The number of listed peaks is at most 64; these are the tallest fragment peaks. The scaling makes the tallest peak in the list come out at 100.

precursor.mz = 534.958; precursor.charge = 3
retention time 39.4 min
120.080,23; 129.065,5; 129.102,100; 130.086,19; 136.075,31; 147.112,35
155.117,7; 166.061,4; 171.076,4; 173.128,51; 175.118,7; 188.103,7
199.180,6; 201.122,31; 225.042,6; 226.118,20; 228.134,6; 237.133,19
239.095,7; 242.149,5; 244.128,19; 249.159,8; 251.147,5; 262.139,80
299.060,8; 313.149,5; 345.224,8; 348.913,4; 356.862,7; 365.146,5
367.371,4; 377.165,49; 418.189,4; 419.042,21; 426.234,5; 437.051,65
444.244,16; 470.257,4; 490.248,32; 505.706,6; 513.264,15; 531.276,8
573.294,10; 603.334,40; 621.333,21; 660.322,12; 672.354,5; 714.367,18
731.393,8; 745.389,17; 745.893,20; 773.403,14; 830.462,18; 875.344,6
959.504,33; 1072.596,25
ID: LSSDKLEVQLIDDK
Assignment confidence: 99%
Modifications: none
Elemental formula: C69H119N17O26
Calculated mass: 1601.8512 Da
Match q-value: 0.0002
Identified fragments: y_1-H2O at 129.10; y_1-NH3 at 130.09; y_1 at 147.11; a_2 at 173.13; b_2 at 201.12; int. VQ at 228.13; int. QL at 242.15; y_2-H2O at 244.13; y_2 at 262.14; y_3 at 377.17; int. SSDK at 418.19; int. SDKL at 444.24; int. LEVQ at 470.26; y_4 at 490.25; b_5-H2O at 513.26; b_5 at 531.28; y_5 at 603.33; y_6-NH3 at 714.37; y_6 at 731.39; y_13 2+ at 745.39; y_13 2+ M+1 at 745.89; b_7 at 773.40; y_7 at 830.46; y_8 at 959.50; y_9 at 1072.60

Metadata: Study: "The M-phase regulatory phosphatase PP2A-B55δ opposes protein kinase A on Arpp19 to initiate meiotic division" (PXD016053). Organism of origin: Xenopus laevis. The peptides result from digestion with trypsin. Measured on Q Exactive Plus.